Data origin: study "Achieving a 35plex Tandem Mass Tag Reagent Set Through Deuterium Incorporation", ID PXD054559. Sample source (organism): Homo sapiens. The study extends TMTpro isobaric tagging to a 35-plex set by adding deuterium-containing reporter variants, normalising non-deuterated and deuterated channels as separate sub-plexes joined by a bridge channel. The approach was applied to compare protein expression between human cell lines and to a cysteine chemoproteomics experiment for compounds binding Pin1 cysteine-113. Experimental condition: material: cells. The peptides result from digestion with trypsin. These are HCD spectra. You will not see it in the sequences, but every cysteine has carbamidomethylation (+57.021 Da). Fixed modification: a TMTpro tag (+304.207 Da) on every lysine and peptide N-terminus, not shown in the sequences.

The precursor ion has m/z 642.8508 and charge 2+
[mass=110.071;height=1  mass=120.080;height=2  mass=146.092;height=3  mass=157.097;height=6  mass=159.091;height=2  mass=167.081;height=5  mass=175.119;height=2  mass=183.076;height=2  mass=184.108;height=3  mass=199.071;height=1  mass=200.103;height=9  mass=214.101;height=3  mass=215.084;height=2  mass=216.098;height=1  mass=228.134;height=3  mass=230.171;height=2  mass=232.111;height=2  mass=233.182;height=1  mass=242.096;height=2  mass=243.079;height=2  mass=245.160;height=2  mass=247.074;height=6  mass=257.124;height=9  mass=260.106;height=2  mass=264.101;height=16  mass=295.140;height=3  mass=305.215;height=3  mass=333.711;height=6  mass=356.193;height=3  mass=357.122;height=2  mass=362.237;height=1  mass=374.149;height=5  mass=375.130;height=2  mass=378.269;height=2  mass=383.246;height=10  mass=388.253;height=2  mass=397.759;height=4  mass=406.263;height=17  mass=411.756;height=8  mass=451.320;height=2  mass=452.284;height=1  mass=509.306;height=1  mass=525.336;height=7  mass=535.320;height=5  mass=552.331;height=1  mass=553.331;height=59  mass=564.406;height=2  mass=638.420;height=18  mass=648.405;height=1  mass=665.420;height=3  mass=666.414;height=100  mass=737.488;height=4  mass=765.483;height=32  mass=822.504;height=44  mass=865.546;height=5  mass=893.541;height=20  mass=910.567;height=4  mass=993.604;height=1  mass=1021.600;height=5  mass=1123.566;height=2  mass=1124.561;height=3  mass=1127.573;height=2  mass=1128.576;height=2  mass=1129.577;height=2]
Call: TFIVGAQMN, probability 0.99
Modifications: only the fixed ones | Elemental formula: C51[13C]7H94N12[15N]2O16S | Share of listed intensity explained: 80% | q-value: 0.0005 | Species: Homo sapiens
Identified fragments:
m/z 120.080: imm(F)
m/z 157.097: internal VG
m/z 200.103: internal AQ
m/z 228.134: internal VGA
m/z 232.111: internal QM-CO
m/z 247.074: y2-NH3
m/z 257.124: internal GAQ
m/z 260.106: internal QM
m/z 264.101: y2
m/z 305.215: whole tag
m/z 356.193: internal VGAQ
m/z 374.149: y3-H2O
m/z 375.130: y3-NH3
m/z 378.269: a1
m/z 406.263: b1
m/z 525.336: a2
m/z 535.320: b2-H2O
m/z 553.331: b2
m/z 638.420: a3
m/z 648.405: b3-H2O
m/z 666.414: b3
m/z 737.488: a4
m/z 765.483: b4
m/z 822.504: b5
m/z 865.546: a6
m/z 893.541: b6
m/z 993.604: a7
m/z 1021.600: b7